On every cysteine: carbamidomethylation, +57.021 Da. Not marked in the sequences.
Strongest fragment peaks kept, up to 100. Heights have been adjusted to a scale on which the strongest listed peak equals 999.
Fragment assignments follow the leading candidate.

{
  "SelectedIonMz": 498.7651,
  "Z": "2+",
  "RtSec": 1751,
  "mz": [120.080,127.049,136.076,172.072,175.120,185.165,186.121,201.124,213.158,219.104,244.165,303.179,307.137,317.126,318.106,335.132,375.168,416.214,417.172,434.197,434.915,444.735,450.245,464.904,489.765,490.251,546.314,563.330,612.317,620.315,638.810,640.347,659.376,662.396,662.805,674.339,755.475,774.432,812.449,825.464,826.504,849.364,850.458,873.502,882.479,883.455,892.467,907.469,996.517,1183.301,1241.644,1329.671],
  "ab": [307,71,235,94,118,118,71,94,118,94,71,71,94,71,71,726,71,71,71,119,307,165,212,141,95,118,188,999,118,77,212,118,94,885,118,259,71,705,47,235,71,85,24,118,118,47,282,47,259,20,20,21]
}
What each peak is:
563.330	y4
662.396	y5
335.132	b3
120.080	immonium F
136.076	immonium Y
825.464	y6
450.245	y3
546.314	y4-NH3
434.197	b4
175.120	y1
185.165	internal-VI-CO
213.158	internal-VI
490.251	precursor-NH3²⁺
882.479	y7
489.765	precursor-H2O²⁺
172.072	b2
307.137	a3
303.179	y2
317.126	b3-H2O
318.106	b3-NH3
417.172	b4-NH3
Candidate peptides:
1. NGYVIFQR (99%)
Monoisotopic mass: 995.5189 Da; Error: -3.2 ppm; Intensity explained: 56%; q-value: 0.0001; Residues the ladder does not order: none

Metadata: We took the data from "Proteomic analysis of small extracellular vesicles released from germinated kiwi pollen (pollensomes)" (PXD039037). Species sampled: Actinidia chinensis. Recorded for this sample: material: extracellular vesicles from pollen; treatment: germinated pollen; medium: germination medium (10% sucrose, boric acid, calcium nitrate). Proteolytic enzyme: trypsin. The data come from TripleTOF 6600.